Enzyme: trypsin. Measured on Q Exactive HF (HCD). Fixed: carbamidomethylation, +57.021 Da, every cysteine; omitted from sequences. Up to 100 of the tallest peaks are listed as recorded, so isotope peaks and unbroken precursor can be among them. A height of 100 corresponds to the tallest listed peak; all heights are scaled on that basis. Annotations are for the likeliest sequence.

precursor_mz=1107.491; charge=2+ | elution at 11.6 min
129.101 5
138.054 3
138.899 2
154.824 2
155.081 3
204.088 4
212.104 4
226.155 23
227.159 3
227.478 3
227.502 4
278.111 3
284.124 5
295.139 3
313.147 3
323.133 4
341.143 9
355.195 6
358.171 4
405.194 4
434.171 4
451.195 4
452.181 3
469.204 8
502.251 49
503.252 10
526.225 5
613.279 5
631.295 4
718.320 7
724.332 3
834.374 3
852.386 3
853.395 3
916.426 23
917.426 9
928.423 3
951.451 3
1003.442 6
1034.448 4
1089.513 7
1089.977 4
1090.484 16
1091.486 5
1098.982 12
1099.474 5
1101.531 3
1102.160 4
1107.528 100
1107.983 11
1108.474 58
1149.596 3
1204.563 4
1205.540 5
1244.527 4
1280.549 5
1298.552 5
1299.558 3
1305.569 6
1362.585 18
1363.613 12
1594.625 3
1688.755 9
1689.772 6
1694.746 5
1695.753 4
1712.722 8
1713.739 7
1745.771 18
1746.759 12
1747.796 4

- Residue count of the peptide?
  A total of 22 residues.

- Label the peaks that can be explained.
  405.194 -> y3+, 502.251 -> y4+, 631.295 -> y5+, 718.320 -> y6+, 916.426 -> y8+, 1003.442 -> y9+, 1090.484 -> y10+, 1305.569 -> y12+, 1362.585 -> y13+, 1688.755 -> y16+, 1745.771 -> y17+, 155.081 -> b2+, 212.104 -> b3+, 341.143 -> b4+, 469.204 -> b5+, 526.225 -> b6+, 724.332 -> b8+, 852.386 -> b9+, 1298.552 -> b14+, 1712.722 -> b18+, 613.279 -> y5-H2O+, 928.423 -> y18-H2O++, 323.133 -> b4-H2O+, 451.195 -> b5-H2O+, 452.181 -> b5-NH3+, 834.374 -> b9-H2O+, 1280.549 -> b14-H2O+, 1694.746 -> b18-H2O+, 313.147 -> a4+, 1098.982 -> precursor-NH3++, 226.155 -> PK internal, 284.124 -> PGE internal, 355.195 -> EPK internal, 227.159 -> PK internal 13C, 503.252 -> y4+ 13C, 853.395 -> b9+ 13C, 917.426 -> y8+ 13C, 1091.486 -> y10+ 13C, 1299.558 -> b14+ 13C, 1689.772 -> y16+ 13C, 1695.753 -> b18-H2O+ 13C, 1713.739 -> b18+ 13C

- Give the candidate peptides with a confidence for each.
  1. GPGEQGPTQGTNSSPTSEPKEE (confident)

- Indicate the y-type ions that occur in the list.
  y3, y4, y5, y6, y8, y9, y10, y12, y13, y16 and y17.

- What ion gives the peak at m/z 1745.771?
  m/z 1745.771 is y17+: the last 17 residues (GPTQGTNSSPTSEPKEE), charge 1+.

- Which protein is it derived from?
  Extracellular matrix protein 1 (ECM1, A0ABI0P3X9), residues 553 to 574.